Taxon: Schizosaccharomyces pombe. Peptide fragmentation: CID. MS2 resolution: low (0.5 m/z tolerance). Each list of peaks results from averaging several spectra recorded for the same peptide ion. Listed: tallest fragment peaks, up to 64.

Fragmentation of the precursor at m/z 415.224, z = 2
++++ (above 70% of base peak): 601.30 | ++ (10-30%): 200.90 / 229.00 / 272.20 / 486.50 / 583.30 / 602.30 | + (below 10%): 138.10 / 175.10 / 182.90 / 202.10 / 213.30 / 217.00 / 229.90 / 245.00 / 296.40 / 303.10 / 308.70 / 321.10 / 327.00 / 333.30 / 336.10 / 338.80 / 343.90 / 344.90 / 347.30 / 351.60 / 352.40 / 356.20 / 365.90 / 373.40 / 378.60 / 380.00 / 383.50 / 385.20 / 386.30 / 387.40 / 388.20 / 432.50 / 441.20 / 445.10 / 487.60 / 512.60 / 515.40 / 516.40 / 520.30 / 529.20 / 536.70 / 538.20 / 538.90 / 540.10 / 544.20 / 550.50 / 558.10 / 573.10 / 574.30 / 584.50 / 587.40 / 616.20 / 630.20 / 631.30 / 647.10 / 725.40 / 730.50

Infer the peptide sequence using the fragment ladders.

Since the precursor at m/z 415.224 has charge 2+, its neutral mass is 828.433 Da.

y fragments, read from the C-terminus, starting with one water and one proton (19.018):
y2 272.20: +253.18 = a gap consistent with P + R
y3 385.20: +113.00 = L/I
y4 486.50: +101.30 = T
y5 601.30: +114.80 = D
y6 730.50: +129.20 = E
Last y -> MH+ (whole peptide): 98.94 = V

The b series goes from the N-terminus, and its starting value is a proton (1.007):
b2 229.00: +227.99 = a gap consistent with D + L/I, or E + V, or M + P, or N + N
b4 445.10: +216.10 = a gap consistent with C + L/I, or D + T, or E + S
b5 558.10: +113.00 = L/I
(MH+ - H2O) less the final b ion: 253.33 = a gap consistent with P + R

Combined: VEDTL[gap 253.18]. These steps give only the mass of each gap. Read L as L or I.

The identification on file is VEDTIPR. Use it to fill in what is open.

The gap of 253.18 is PR, calculated 253.154.
The peptide's calculated mass is 828.434 Da.

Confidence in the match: 0.99
Marked peaks: 200.90 a2 | 229.00 b2 | 272.20 y2 | 385.20 y3 | 386.30 y3 13C | 445.10 b4 | 486.50 y4 | 487.60 y4 13C | 540.10 b5-H2O | 558.10 b5 | 583.30 y5-H2O | 601.30 y5 | 602.30 y5 13C | 730.50 y6